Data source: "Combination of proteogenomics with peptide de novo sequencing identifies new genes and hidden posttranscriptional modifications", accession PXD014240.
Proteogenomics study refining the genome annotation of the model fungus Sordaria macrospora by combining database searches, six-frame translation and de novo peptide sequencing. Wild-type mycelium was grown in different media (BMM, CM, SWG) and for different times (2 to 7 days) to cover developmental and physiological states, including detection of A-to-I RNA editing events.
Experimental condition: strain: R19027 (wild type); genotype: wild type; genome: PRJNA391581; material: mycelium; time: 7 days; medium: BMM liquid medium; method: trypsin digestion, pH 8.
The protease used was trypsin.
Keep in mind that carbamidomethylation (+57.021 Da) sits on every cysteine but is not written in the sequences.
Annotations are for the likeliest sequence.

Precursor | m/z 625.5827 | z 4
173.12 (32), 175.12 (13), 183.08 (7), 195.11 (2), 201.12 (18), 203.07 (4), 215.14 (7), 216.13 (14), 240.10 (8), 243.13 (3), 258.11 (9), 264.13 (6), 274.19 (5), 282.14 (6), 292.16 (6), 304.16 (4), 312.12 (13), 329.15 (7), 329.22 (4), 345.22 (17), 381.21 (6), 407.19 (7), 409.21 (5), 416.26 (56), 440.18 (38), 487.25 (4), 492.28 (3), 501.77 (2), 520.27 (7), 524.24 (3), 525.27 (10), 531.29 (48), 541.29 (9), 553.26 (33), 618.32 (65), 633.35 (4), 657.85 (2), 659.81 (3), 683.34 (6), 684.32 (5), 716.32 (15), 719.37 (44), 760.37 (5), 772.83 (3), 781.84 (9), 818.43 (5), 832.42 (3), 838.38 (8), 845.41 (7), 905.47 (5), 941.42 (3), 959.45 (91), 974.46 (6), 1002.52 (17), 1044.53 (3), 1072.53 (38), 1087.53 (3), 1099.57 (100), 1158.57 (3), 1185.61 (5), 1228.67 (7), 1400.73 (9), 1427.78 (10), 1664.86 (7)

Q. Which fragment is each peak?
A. y1 at 175.12; b2 at 183.08; PP internal at 195.11; SD internal at 203.07; SK internal at 216.13; EQ-H2O internal at 240.10; EQ internal at 258.11; PPS-H2O internal at 264.13; y2 at 274.19; PPS internal at 282.14; YK internal at 292.16; b3 at 312.12; AEQ internal at 329.15; ISK internal at 329.22; y3 at 345.22; PPSV internal at 381.21; YKD internal at 407.19; y4 at 416.26; b4 at 440.18; y10++ at 501.77; IYKD internal at 520.27; a5 at 525.27; y5 at 531.29; y11-H2O++ at 541.29; b5 at 553.26; y6 at 618.32; y13++ at 657.85; b6 at 716.32; y7 at 719.37; y8 at 818.43; y9 at 905.47; b8 at 959.45; y10 at 1002.52; b9 at 1072.53; y11 at 1099.57; b10 at 1185.61; y14 at 1427.78; b15-NH3 at 1664.86

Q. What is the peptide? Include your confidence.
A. [-17.0265]-QAEQIYKDIISKPPSVTSDAAVR
Estimated probability: 0.99
Next best: none found
Probably co-isolated: SLIEDCALEHAIDFDK [z=3] - b2 at 201.12; y3 at 409.21; y4 at 524.24; y7 at 845.41; y8 at 974.46; y9 at 1087.53